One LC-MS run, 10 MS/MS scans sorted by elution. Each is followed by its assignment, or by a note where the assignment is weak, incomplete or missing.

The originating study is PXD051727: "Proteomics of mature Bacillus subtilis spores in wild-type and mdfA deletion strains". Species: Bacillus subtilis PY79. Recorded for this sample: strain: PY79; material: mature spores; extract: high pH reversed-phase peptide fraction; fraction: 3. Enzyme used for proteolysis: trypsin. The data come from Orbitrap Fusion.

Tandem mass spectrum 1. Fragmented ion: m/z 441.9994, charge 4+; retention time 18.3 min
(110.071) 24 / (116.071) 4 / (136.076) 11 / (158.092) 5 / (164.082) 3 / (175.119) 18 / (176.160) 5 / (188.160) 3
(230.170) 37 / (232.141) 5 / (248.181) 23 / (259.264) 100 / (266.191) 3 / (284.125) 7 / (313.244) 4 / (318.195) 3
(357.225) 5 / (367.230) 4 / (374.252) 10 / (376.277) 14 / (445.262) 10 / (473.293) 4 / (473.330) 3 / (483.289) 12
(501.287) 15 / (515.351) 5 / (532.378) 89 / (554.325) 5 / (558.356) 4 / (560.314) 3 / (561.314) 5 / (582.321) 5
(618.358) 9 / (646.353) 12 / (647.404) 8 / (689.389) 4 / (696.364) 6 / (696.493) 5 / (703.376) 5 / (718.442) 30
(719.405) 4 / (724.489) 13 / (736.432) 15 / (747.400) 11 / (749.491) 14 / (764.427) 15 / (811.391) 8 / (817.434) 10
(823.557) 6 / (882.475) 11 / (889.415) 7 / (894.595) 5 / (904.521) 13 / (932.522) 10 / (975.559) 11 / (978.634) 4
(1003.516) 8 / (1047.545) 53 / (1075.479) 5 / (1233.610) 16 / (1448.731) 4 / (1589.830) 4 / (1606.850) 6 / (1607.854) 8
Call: [+229.1629]-GRGYTPADAN[+0.9840]K[+229.1629]R
Chance of being right: 99%
Annotated peaks:
- y(1), 175.119
- y(2), 532.378
- y(3), 647.404
- y(4), 718.442
- y(7)^2, 501.287
- b(5), 764.427
- b(7), 932.522
- b(8), 1047.545
- b(10), 1233.610
- y(1)-NH3, 158.092
- y(2)-NH3, 515.351
- b(3)-NH3, 483.289
- b(4)-NH3, 646.353
- b(5)-NH3, 747.400
- a(5), 736.432
- a(7), 904.521
- int. PAD, 284.125
- int. N[+0.9840]K[+229.1629], 473.293
- imm Y, 136.076
- tag ion, 230.170

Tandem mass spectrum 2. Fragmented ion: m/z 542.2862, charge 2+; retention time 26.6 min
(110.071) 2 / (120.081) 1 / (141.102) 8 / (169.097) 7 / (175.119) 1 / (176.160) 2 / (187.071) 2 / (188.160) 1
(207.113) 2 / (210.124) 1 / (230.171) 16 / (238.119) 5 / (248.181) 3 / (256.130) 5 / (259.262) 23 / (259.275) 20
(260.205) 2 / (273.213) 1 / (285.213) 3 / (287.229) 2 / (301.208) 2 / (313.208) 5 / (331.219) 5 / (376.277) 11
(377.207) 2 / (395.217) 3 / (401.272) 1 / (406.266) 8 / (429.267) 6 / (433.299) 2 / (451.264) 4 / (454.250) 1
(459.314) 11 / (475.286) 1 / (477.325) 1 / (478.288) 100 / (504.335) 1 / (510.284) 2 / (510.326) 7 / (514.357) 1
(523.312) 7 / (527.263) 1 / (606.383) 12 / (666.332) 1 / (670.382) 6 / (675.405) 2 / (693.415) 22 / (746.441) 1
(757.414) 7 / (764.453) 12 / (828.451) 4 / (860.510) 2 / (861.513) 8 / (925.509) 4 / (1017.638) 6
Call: GTPASFM[+15.9949]K[+229.1629]
Chance of being right: 90%
Annotated peaks:
- y(1), 376.277
- y(2), 523.312
- y(3), 670.382
- y(4), 757.414
- y(5), 828.451
- y(6), 925.509
- b(3), 256.130
- y(2)-CH4SO, 459.314
- y(3)-CH4SO, 606.383
- y(4)-CH4SO, 693.415
- y(5)-CH4SO, 764.453
- y(6)-H2O^2, 454.250
- b(3)-H2O, 238.119
- imm F, 120.081
- tag ion, 230.171

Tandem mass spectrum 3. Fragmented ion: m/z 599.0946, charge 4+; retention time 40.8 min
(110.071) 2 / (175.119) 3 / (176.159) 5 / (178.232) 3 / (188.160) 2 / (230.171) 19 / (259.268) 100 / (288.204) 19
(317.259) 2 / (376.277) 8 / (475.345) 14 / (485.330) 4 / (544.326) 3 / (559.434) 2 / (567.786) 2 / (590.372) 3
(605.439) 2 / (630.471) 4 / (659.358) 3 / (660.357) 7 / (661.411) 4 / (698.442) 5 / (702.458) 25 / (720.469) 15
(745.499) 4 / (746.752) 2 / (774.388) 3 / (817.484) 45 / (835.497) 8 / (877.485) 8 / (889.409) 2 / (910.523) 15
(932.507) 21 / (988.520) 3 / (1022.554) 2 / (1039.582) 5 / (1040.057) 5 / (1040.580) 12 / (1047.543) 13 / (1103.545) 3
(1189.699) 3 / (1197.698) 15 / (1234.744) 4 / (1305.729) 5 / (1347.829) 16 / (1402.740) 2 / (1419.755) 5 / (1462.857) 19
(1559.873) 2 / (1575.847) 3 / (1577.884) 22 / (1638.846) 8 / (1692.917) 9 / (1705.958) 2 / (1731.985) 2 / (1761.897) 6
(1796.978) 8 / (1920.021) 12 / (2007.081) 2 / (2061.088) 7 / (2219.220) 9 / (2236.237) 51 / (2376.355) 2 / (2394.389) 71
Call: [+229.1629]-K[+229.1629]DN[+0.9840]NDIK[+229.1629]SEADVK[+229.1629]
Chance of being right: 95%
Annotated peaks:
- y(1), 376.277
- y(2), 475.345
- y(3), 590.372
- y(4), 661.411
- y(6), 877.485
- y(7), 1234.744
- y(8), 1347.829
- y(9), 1462.857
- b(2), 702.458
- b(3), 817.484
- y(10)-NH3, 1559.873
- a(1), 559.434
- tag ion, 230.171

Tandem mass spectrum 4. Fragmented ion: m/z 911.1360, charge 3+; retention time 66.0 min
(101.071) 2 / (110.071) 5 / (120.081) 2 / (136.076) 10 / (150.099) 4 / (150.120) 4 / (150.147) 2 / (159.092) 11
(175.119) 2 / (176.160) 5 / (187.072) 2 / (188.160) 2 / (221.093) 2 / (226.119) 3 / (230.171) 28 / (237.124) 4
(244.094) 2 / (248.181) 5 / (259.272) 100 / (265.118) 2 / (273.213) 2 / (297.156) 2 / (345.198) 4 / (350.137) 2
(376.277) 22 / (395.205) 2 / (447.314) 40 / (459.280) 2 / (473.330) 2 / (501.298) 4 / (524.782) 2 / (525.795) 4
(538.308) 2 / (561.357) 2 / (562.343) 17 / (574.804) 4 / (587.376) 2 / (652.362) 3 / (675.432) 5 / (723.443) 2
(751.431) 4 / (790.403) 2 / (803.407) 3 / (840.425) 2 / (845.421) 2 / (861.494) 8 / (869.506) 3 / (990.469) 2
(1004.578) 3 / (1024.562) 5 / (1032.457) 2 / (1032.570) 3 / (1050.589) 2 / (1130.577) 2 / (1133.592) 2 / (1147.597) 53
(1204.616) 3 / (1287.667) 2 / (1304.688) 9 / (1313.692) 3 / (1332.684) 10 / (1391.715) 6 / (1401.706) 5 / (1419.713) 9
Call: [+229.1629]-DRPAVTYN[+0.9840]GQSWTYGELNAK[+229.1629] at M+2
Chance of being right: 60%
Next best: [+229.1629]-DRPAVTYNGQSWTYGELN[+0.9840]AK[+229.1629] at M+2, probability 20%
Annotated peaks for the leading candidate:
- y(1), 376.277
- y(2), 447.314
- y(3), 561.357
- b(1), 345.198
- b(2), 501.298
- b(6), 869.506
- b(7), 1032.570
- b(8), 1147.597
- b(9), 1204.616
- b(10), 1332.684
- b(11), 1419.713
- y(13)-H2O^2, 840.425
- b(4)-NH3, 652.362
- b(5)-NH3, 751.431
- b(8)-NH3, 1130.577
- b(11)-H2O, 1401.706
- a(7), 1004.578
- a(10), 1304.688
- a(11), 1391.715
- int. GE, 187.072
- int. YG, 221.093
- int. TY-CO, 237.124
- int. TY, 265.118
- int. YGE, 350.137
- imm Q, 101.071
- imm Y, 136.076
- imm W, 159.092
- tag ion, 230.171

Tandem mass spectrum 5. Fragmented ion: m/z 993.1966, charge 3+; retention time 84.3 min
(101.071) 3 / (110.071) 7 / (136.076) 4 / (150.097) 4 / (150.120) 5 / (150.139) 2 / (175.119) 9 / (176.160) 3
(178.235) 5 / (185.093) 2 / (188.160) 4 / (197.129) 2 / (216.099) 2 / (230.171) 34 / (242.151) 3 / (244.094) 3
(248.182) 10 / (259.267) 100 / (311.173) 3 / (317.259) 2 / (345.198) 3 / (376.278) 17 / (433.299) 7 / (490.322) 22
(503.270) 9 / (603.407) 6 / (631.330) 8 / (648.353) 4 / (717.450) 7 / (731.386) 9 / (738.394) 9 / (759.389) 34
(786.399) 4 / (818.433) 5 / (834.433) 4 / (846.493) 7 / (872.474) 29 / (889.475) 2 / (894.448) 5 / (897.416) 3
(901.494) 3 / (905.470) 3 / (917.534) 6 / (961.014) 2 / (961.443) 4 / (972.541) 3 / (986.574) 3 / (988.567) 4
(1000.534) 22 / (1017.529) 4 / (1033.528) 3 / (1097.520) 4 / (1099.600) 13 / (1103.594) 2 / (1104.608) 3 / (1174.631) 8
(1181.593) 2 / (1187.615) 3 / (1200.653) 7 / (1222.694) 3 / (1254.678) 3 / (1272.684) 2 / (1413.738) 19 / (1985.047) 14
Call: [+229.1629]-SADQQLQVTATTSQIADAAENIGGK[+229.1629] at M+2
Chance of being right: 98%
Annotated peaks:
- y(1), 376.278
- y(2), 433.299
- y(3), 490.322
- y(4), 603.407
- y(5), 717.450
- y(6), 846.493
- y(7), 917.534
- y(8), 988.567
- y(9), 1103.594
- y(10), 1174.631
- b(3), 503.270
- b(4), 631.330
- b(5), 759.389
- b(6), 872.474
- b(7), 1000.534
- b(8), 1099.600
- b(9), 1200.653
- a(7), 972.541
- imm Q, 101.071
- tag ion, 230.171

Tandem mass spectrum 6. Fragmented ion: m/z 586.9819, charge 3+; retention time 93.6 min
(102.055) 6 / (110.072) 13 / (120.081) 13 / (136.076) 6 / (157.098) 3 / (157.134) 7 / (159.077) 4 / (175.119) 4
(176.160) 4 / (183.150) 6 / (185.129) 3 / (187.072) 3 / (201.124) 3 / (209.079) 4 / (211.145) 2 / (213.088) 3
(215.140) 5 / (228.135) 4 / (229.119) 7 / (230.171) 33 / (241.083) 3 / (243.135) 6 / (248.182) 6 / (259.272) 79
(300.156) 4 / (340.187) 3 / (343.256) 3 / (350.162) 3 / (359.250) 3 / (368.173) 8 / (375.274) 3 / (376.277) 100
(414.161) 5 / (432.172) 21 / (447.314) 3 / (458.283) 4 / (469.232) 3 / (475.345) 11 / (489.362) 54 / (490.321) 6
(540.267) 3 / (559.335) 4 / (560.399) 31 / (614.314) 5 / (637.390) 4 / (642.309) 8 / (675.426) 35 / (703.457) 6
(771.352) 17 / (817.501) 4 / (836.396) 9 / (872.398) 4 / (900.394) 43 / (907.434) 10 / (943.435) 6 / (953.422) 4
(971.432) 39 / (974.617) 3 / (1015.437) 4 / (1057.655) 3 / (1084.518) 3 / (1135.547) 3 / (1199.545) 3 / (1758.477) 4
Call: M[+15.9949]FHPIEEALDALK[+229.1629]
Chance of being right: 98%
Annotated peaks:
- y(1), 376.277
- y(2), 489.362
- y(3), 560.399
- y(4), 675.426
- b(3), 432.172
- b(5), 642.309
- b(6), 771.352
- b(7), 900.394
- b(8), 971.432
- b(9), 1084.518
- b(10), 1199.545
- y(1)-NH3, 359.250
- b(3)-CH4SO, 368.173
- b(3)-H2O, 414.161
- b(7)-CH4SO, 836.396
- b(8)-CH4SO, 907.434
- b(8)-H2O, 953.422
- b(10)-CH4SO, 1135.547
- a(5), 614.314
- a(7), 872.398
- a(8), 943.435
- int. AL-CO, 157.134
- int. DA-CO, 159.077
- int. PI-CO, 183.150
- int. AL, 185.129
- int. DA, 187.072
- int. LD-CO, 201.124
- int. PI, 211.145
- int. IE-CO, 215.140
- int. LD, 229.119
- int. IE, 243.135
- int. ALD, 300.156
- int. PIE, 340.187
- int. PIEE, 469.232
- int. PIEEA, 540.267
- imm E, 102.055
- imm H, 110.072
- imm F, 120.081
- tag ion, 230.171

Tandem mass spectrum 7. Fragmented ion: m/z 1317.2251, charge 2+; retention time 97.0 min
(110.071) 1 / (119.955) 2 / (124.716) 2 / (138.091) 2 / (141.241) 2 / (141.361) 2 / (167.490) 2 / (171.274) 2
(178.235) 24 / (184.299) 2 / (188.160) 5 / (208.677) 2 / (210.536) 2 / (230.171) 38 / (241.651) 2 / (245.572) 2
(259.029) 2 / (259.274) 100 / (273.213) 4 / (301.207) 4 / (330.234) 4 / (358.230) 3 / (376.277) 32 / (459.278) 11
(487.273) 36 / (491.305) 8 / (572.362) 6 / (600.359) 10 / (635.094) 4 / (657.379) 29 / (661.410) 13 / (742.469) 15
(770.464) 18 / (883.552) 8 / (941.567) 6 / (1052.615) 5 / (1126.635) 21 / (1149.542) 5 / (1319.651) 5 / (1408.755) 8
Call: [+229.1629]-AGELGLLGADVPEEYGGLGLDK[+229.1629] at M+2
Chance of being right: 99%
Annotated peaks:
- y(1), 376.277
- y(2), 491.305
- y(4), 661.410
- b(1), 301.207
- b(2), 358.230
- b(3), 487.273
- b(4), 600.359
- b(5), 657.379
- b(6), 770.464
- b(7), 883.552
- b(10), 1126.635
- a(1), 273.213
- a(2), 330.234
- a(3), 459.278
- a(4), 572.362
- a(6), 742.469
- tag ion, 230.171

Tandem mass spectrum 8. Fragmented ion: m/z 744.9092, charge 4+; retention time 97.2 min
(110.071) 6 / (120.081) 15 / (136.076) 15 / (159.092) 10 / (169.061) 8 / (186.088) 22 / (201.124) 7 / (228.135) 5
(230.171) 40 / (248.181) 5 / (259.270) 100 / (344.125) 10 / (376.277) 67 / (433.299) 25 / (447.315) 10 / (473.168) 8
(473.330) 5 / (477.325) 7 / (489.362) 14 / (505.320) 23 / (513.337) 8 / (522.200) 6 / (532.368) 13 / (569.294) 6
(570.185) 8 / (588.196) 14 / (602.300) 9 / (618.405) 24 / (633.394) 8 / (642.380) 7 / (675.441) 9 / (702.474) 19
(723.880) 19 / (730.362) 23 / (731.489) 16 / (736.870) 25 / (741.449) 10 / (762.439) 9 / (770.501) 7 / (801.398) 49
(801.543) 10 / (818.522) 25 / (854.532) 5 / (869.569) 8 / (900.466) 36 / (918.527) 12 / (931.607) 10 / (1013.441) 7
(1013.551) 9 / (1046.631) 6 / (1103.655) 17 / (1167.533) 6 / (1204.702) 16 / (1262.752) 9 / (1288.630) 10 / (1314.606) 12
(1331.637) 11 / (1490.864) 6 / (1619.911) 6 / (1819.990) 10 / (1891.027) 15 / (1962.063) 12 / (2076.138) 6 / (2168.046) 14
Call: [+229.1629]-QEDQAVIAAAEELDK[+229.1629]DDWLK[+229.1629] at M+2
Chance of being right: 99%
Annotated peaks:
- y(1), 376.277
- y(2), 489.362
- y(3), 675.441
- y(6), 1262.752
- y(8), 1490.864
- y(9), 1619.911
- y(11), 1819.990
- y(12), 1891.027
- y(13), 1962.063
- b(3), 602.300
- b(4), 730.362
- b(5), 801.398
- b(6), 900.466
- b(7), 1013.551
- imm W, 159.092
- tag ion, 230.171

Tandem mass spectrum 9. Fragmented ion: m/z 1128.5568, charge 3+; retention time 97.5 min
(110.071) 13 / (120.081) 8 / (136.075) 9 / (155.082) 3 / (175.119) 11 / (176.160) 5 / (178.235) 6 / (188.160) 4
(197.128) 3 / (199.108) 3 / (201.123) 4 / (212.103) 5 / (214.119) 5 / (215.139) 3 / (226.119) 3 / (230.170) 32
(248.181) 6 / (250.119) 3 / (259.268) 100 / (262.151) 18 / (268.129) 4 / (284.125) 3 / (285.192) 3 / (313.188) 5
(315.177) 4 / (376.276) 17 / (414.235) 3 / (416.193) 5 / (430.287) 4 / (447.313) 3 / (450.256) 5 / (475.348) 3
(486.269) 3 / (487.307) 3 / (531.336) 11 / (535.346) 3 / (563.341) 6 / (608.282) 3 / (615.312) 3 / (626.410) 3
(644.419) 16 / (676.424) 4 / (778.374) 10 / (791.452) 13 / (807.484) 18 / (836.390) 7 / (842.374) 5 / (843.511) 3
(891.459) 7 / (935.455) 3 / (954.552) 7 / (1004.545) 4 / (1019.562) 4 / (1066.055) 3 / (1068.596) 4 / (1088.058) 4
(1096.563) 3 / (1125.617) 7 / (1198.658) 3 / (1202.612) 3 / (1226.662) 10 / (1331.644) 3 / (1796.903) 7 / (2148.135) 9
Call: [+229.1629]-GYLIDLDGTMYN[+0.9840]GTEK[+229.1629]IEEAC[+57.0215]EFVR at M+1
Chance of being right: 85%
Annotated peaks:
- y(1), 175.119
- y(13), 1796.903
- b(2), 450.256
- b(3), 563.341
- b(4), 676.424
- b(5), 791.452
- b(7), 1019.562
- a(3), 535.346
- imm F, 120.081
- imm Y, 136.075
- tag ion, 230.170

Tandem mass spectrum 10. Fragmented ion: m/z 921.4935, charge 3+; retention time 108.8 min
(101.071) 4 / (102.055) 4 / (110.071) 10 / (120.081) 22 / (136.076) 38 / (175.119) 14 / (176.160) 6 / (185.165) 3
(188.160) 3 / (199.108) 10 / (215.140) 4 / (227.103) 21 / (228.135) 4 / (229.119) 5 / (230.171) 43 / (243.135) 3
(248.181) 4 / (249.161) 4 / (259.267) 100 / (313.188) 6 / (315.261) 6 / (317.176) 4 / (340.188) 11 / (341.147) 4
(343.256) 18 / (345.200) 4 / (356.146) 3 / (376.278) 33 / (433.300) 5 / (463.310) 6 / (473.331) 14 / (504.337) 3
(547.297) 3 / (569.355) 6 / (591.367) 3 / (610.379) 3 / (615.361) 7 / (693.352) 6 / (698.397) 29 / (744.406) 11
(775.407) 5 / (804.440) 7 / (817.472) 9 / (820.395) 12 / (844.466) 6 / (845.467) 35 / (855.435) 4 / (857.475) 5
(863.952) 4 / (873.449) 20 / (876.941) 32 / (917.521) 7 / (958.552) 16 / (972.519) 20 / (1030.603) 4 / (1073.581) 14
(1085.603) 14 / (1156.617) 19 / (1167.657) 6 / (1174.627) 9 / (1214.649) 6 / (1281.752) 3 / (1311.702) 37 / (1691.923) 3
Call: [+229.1629]-LPEEFLN[+0.9840]TYLPELVEENVQVR at M+1
Chance of being right: 90%
Annotated peaks:
- y(1), 175.119
- y(5), 615.361
- y(6), 744.406
- y(7), 873.449
- y(8), 972.519
- y(9), 1085.603
- y(10), 1214.649
- y(11), 1311.702
- b(1), 343.256
- b(3), 569.355
- b(4), 698.397
- b(5), 845.467
- b(6), 958.552
- b(7), 1073.581
- b(8), 1174.627
- y(7)-H2O, 855.435
- b(8)-H2O, 1156.617
- a(1), 315.261
- a(5), 817.472
- int. PE-CO, 199.108
- int. EL-CO, 215.140
- int. PE, 227.103
- int. VQ, 228.135
- int. LN[+0.9840], 229.119
- int. EL, 243.135
- int. LPE, 340.188
- int. PEE, 356.146
- imm Q, 101.071
- imm E, 102.055
- imm F, 120.081
- imm Y, 136.076
- tag ion, 230.171